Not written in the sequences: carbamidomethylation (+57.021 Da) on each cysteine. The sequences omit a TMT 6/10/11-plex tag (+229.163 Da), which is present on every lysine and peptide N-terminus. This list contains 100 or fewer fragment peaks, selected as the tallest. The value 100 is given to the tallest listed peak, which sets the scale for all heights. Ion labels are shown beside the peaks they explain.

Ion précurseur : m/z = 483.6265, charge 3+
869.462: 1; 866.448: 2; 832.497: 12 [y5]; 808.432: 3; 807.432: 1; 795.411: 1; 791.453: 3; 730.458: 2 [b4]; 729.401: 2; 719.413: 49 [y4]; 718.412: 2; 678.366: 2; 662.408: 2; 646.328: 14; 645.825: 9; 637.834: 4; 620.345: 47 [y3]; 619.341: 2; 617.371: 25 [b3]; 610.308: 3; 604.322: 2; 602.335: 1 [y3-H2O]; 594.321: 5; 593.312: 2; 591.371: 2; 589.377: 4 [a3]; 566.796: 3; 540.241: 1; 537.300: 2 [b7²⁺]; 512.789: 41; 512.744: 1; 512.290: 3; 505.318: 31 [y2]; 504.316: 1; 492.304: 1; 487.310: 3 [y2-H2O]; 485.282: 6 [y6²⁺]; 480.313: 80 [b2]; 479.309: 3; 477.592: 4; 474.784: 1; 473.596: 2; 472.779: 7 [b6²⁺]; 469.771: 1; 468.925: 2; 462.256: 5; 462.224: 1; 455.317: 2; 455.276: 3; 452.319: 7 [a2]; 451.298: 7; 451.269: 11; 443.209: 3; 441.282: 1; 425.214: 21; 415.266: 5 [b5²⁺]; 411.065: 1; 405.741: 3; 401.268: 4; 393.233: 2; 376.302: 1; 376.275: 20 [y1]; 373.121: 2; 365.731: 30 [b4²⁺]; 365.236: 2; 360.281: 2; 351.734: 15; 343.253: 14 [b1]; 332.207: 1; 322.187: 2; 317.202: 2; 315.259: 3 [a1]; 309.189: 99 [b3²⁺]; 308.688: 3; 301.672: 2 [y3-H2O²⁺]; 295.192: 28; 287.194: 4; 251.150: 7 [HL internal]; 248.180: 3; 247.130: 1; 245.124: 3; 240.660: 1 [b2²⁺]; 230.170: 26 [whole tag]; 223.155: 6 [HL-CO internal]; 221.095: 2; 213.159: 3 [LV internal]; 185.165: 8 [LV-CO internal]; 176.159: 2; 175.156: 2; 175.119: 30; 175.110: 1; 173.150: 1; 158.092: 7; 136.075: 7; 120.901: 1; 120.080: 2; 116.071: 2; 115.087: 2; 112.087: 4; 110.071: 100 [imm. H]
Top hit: LHHLVDEK
Certainty: near certain, 99%
PTMs: only the fixed ones
Formula: C60[13C]8H111N15[15N]2O17
Calculated mass: 1447.8553 Da
Error: +1.6 ppm
Cleavages seen: 7 of 7
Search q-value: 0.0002
Source protein: DNA-directed RNA polymerase subunit beta (rpoB, A0ABX6NLD5)
Neutral mass: 1447.858 Da
Residues the ladder does not order: none

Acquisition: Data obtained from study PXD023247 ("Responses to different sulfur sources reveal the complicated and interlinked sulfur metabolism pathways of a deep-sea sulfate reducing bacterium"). Sample from Oceanidesulfovibrio marinus. Peptides were generated by digestion with trypsin. Fragmentation was carried out by HCD, with Q Exactive Plus as the instrument.